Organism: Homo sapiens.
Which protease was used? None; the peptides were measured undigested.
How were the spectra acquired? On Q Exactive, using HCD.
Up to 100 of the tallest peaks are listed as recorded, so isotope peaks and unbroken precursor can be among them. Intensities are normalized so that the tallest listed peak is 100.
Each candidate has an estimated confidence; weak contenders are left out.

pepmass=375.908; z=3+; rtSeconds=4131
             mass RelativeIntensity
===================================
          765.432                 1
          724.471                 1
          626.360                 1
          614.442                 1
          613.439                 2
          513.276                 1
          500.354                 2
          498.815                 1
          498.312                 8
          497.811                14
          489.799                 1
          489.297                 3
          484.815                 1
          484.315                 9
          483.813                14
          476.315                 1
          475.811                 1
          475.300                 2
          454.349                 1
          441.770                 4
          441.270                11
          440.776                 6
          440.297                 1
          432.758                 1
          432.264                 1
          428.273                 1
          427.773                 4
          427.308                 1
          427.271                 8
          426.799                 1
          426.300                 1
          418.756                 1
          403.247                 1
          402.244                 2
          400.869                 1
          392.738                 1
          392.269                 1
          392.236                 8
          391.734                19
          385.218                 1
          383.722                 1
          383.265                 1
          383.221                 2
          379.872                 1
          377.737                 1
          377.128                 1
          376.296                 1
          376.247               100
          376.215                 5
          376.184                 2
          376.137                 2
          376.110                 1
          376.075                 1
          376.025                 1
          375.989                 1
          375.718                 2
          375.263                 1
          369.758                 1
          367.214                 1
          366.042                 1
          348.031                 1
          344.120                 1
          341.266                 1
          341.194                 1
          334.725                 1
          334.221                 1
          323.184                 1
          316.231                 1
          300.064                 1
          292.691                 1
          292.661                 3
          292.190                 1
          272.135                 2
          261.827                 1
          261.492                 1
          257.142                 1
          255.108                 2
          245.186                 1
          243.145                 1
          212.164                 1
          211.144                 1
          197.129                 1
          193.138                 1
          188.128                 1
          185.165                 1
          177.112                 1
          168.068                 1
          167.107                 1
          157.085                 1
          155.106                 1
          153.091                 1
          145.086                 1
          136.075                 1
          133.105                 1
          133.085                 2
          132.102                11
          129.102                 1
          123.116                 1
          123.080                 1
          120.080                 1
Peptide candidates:
#1 DRLQLRVLL (99%)
Modified residues: none; Theoretical neutral mass: 1124.7030 Da; From protein: T-cell leukemia/lymphoma protein 1A (TCL1A, P56279); Residues: 43-51; Taxon: Homo sapiens; Observed mass: 1124.702 Da; Stretches of unproven order: D1-R2
Interpreted peaks:
m/z 132.102: y1
m/z 245.186: y2
m/z 500.354: y4
m/z 613.439: y5
m/z 272.135: b2
m/z 385.218: b3
m/z 513.276: b4
m/z 257.142: b4²⁺
m/z 626.360: b5
m/z 391.734: b6²⁺
m/z 441.270: b7²⁺
m/z 497.811: b8²⁺
m/z 724.471: y6-NH3
m/z 255.108: b2-NH3
m/z 765.432: b6-NH3
m/z 383.221: b6-NH3²⁺
m/z 432.264: b7-H2O²⁺
m/z 432.758: b7-NH3²⁺
m/z 489.297: b8-NH3²⁺
m/z 133.105: y1 13C
m/z 383.722: b6-NH3²⁺ 13C
m/z 392.236: b6²⁺ 13C
m/z 392.738: b6²⁺ 13C2
m/z 441.770: b7²⁺ 13C
m/z 489.799: b8-NH3²⁺ 13C
m/z 498.312: b8²⁺ 13C
m/z 498.815: b8²⁺ 13C2
m/z 614.442: y5 13C